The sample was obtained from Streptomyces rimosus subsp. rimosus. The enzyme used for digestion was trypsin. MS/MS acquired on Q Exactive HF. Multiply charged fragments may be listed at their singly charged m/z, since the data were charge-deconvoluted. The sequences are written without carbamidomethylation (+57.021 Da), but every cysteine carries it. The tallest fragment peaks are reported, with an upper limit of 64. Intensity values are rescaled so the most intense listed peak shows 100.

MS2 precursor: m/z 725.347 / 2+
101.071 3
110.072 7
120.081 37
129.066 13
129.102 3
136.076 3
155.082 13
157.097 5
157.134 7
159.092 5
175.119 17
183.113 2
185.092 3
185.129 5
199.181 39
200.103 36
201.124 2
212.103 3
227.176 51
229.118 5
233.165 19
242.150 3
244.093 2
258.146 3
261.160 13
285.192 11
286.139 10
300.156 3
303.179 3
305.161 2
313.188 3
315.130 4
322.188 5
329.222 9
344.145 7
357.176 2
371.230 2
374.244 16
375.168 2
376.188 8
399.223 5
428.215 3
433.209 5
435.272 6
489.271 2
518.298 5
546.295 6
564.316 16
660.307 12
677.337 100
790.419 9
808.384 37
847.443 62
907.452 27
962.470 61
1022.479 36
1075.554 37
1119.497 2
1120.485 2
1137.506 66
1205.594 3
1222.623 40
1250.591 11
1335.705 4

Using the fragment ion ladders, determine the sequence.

The precursor is at m/z 725.347, its charge is 2+, and its neutral mass is 1448.679 Da.

y series, C-terminal end first, starting from the mass of water plus a proton (19.018):
y1 175.119: +156.101 = R
y2 322.188: +147.069 = F
y3 435.272: +113.084 = L/I
y4 564.316: +129.044 = E
y6 808.384: +244.068 = a mass that would fit D + E
y7 907.452: +99.068 = V
y8 1022.479: +115.027 = D
y9 1137.506: +115.027 = D
y10 1250.591: +113.085 = L/I
Spacing between the final y ion and MH+: 199.10 = a mass that would fit A + Q

b ladder, starting at 1.007 for a proton, read from the N-terminus:
b(n) 129.066: +128.059 = a mass that would fit Q, or A + G
b(n) 200.103: +71.037 = A
b(n) 313.188: +113.085 = L/I
b(n) 428.215: +115.027 = D

Together the steps give [gap 128.059]ALDDV[gap 244.068]ELFR, with each open stretch written as its mass. I and L are not distinguished.

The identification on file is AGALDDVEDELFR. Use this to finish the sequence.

- AG: calculated 128.059, observed 128.059
- ED: calculated 244.070, observed 244.068
Whole peptide: calculated 1448.678 Da, measured 1448.679.

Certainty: 99%
Fragment matches:
175.12,y1
322.19,y2
435.27,y3
564.32,y4
808.38,y6
907.45,y7
1022.48,y8
1137.51,y9
1250.59,y10
129.07,b2
200.10,b3
313.19,b4
428.22,b5
305.16,y2-NH3
1119.50,y9-H2O
1120.49,y9-NH3
101.07,a2
285.19,a4
242.15,internal-GAL
300.16,internal-ALD
344.15,internal-LDD
357.18,internal-GALD
120.08,Imm-F